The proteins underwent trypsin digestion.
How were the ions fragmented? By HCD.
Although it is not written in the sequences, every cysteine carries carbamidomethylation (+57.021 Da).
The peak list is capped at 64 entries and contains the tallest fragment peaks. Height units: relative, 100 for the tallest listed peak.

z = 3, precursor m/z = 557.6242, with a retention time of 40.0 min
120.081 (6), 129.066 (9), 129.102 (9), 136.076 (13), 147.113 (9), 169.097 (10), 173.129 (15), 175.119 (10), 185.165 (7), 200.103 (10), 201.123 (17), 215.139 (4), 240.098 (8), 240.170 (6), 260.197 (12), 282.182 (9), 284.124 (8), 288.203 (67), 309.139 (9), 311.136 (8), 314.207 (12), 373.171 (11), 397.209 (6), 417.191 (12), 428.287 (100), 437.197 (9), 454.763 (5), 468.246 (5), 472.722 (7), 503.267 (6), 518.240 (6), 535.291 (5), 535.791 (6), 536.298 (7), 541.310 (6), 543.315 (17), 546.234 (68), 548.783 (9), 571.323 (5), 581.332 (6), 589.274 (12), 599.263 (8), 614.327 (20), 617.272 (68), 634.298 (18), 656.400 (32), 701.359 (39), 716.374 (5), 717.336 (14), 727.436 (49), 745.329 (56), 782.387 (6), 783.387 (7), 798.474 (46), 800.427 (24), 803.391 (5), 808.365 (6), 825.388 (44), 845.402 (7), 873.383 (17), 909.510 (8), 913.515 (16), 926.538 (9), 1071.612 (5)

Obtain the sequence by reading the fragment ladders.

Given a precursor m/z of 557.6242 and a charge of 3+, the neutral mass equals 1669.851 Da.

y ions in order from the C-terminus, measured from water plus a proton (19.018):
y1 147.113: +128.095 = K
y2 260.197: +113.084 = L/I
y4 428.287: +168.090 = possibly A + P (order not shown)
y5 543.315: +115.028 = D
y6 656.400: +113.085 = L/I
y7 727.436: +71.036 = A
y8 798.474: +71.038 = A
y9 926.538: +128.064 = Q
Last y ion to whole peptide (MH+): 744.32 = an unread stretch

b ions, from the N-terminus, starting at a proton (1.007):
b? 417.191: +416.184 = an unread stretch
b? 546.234: +129.043 = E
b? 617.272: +71.038 = A
b? 745.329: +128.057 = Q
b? 873.383: +128.054 = Q

So far the sequence reads (416.184 Da)EAQQAALD(168.090 Da)LK, with masses in place of the unread parts. Leu and Ile weigh the same, so both are written L.

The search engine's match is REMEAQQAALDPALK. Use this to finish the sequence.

416.184 Da is REM, whose residues add up to 416.184.
168.090 Da is PA, whose residues add up to 168.090.
Its calculated mass is 1669.846 Da, and the precursor gives 1669.851.

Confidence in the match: confident
Assigned peaks:
y4: 428.287
b5: 617.272
b4: 546.234
b6: 745.329
y7: 727.436
y8: 798.474
y6: 656.400
y5: 543.315
b7: 873.383
a6: 717.336
a5: 589.274
b3: 417.191
y3-NH3: 314.207
y2: 260.197
b6^2: 373.171
int(PA): 169.097
int(AQ): 200.103
y9: 926.538
b5^2: 309.139
b7^2: 437.197
int(PAL): 282.182
y1: 147.113
y1-H2O: 129.102
y9-NH3: 909.510
b5-H2O: 599.263
int(DPA): 284.124
int(ALDP): 397.209
a4: 518.240
y9-H2O^2: 454.763